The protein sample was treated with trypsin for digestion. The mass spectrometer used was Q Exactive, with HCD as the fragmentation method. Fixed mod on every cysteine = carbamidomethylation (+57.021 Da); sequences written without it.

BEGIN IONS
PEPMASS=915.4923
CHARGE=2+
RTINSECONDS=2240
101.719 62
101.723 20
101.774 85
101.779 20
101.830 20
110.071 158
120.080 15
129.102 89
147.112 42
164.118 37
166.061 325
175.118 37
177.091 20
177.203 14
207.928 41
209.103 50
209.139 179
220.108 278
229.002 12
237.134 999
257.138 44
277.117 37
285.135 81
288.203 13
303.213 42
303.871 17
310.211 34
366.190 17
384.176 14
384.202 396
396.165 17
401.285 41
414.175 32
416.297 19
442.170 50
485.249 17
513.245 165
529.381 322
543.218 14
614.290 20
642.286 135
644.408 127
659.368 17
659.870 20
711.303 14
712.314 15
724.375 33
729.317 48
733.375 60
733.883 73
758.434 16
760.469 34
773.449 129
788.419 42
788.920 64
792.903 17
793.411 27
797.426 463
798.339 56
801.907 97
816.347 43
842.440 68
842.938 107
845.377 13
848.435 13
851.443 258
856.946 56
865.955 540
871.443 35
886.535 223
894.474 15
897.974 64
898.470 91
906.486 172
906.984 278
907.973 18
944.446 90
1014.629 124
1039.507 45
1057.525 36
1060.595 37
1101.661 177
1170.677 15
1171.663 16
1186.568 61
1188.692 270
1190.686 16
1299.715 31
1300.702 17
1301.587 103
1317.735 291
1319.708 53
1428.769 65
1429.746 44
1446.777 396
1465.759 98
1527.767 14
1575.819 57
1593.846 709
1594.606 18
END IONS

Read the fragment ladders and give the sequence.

The 2+ precursor ion, m/z 915.4923, has neutral mass 1828.970 Da.

Here is the y series, read from the C-terminus and starting from water plus a proton (19.018):
y1 147.112: +128.094 = K
y2 303.213: +156.101 = R
y3 416.297: +113.084 = L/I
y4 529.381: +113.084 = L/I
y5 644.408: +115.027 = D
y6 773.449: +129.041 = E
y7 886.535: +113.086 = L/I
y8 1014.629: +128.094 = K
y9 1101.661: +87.032 = S
y10 1188.692: +87.031 = S
y11 1317.735: +129.043 = E
y12 1446.777: +129.042 = E
y13 1593.846: +147.069 = F
Between the last y ion and the whole peptide (MH+): 236.13 = maybe H + V; order not shown

Series: b; read from: N-terminus; start: a proton (1.007):
b2 237.134: +236.127 = maybe H + V; order not shown
b3 384.202: +147.068 = F
b4 513.245: +129.043 = E
b5 642.286: +129.041 = E
b6 729.317: +87.031 = S
b7 816.347: +87.030 = S
b8 944.446: +128.099 = K
b9 1057.525: +113.079 = L/I
b10 1186.568: +129.043 = E
b11 1301.587: +115.019 = D
b13 1527.767: +226.180 = perhaps L/I + L/I
How far from the last b ion to MH+ minus water? 284.20 = maybe K + R; order not shown

These steps get as far as [236.127]FEESSKLEDLLRK, leaving the gaps open. Leu and Ile weigh the same, so both are written L.

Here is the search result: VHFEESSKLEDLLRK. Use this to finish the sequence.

VH weighs 236.127, for the gap of 236.127.
Whole peptide: calculated 1828.968 Da, measured 1828.970.

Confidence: confident, 99%
Marked peaks: b2 at 237.134, y13 at 1593.846, y14(2+) at 865.955, y13(2+) at 797.426, b3 at 384.202, y12 at 1446.777, y4 at 529.381, y11 at 1317.735, precursor-17(2+) at 906.984, y10 at 1188.692, y7 at 886.535, a2 at 209.139, y9 at 1101.661, precursor-18(2+) at 906.486, b4 at 513.245, immonium H at 110.071, b5 at 642.286, y6 at 773.449, y5 at 644.408, y8 at 1014.629, b14(2+) isotope at 842.938, b11 at 1301.587, b8 at 944.446, y1-18 at 129.102, int. HF at 285.135, b14(2+) at 842.440, y12-18 at 1428.769, y13-17(2+) at 788.920, b10 at 1186.568, y14-18(2+) at 856.946, b7-18 at 798.339, b6 at 729.317, y12-17 at 1429.746, int. HF-28 at 257.138, b7 at 816.347, y13-18(2+) at 788.419, y2 at 303.213, y1 at 147.112, int. FE at 277.117, b9 at 1057.525, int. HFE at 414.175, y11-18 at 1299.715, a5 at 614.290, y11(2+) isotope at 659.870, y3 at 416.297, a4 at 485.249, int. HFE-18 at 396.165, y11(2+) at 659.368, b3-18 at 366.190, y11-17 at 1300.702, y10-17 at 1171.663, y10-18 at 1170.677, immonium F at 120.080, b6-18 at 711.303, int. HFEE at 543.218, b13 at 1527.767